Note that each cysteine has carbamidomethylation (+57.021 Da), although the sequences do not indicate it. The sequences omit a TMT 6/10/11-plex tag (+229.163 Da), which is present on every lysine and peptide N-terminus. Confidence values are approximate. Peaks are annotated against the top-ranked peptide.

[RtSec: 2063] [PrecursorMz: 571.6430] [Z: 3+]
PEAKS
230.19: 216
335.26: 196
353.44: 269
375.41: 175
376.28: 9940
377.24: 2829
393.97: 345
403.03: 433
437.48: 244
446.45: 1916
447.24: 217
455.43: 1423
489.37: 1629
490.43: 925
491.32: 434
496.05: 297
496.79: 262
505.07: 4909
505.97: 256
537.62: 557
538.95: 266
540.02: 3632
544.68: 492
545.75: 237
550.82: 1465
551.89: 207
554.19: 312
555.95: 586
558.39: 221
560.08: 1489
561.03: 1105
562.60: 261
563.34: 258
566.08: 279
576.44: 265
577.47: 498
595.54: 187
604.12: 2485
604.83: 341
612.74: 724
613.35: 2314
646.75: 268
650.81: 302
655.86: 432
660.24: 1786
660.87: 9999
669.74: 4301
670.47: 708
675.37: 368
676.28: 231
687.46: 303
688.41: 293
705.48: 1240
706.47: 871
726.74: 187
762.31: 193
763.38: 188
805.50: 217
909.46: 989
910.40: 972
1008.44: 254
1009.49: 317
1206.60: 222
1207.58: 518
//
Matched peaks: y1 376.28, y2 489.37, y3 576.44, y4 705.48, b4 675.37, b5 762.31, b6 909.46, b6++ 455.43, b7 1008.44, b7++ 505.07, b9++ 612.74, b10++ 669.74, y3-H2O 558.39, y4-H2O 687.46, b6-H2O++ 446.45, b9-H2O 1206.60, b9-NH3 1207.58, b10-H2O++ 660.24, y1 M+1 377.24
First choice: ETTNSM[Oxidation]VESIK, probability 99%
Mods: oxidation on M6
Formula: C66[13C]8H127N15[15N]2O26S
Theoretical neutral mass: 1711.9068 Da
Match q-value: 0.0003
From protein: Oxysterol-binding protein-related protein 9 (OSBPL9, Q96SU4)
Position in protein: 161-171
Protein's organism: Homo sapiens
Precursor neutral mass: 1711.907 Da

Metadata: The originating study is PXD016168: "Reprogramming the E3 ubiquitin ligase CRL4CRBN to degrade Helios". In terms of species, the sample is from Homo sapiens. Sample details: run type: fraction series; strain: Jurkat; material: cells; health: T-cell acute lymphoblastic leukemia cell line; time: 4 hours; tmt channels: vehicle (DMSO) x3, ALV1 1 µM, ALV2 1 µM; fraction: 9. The proteins were cleaved with trypsin. Mass spectrometer: Orbitrap Fusion Lumos. Fragmentation method: CID. Expect fragment mass errors of up to 0.5 m/z.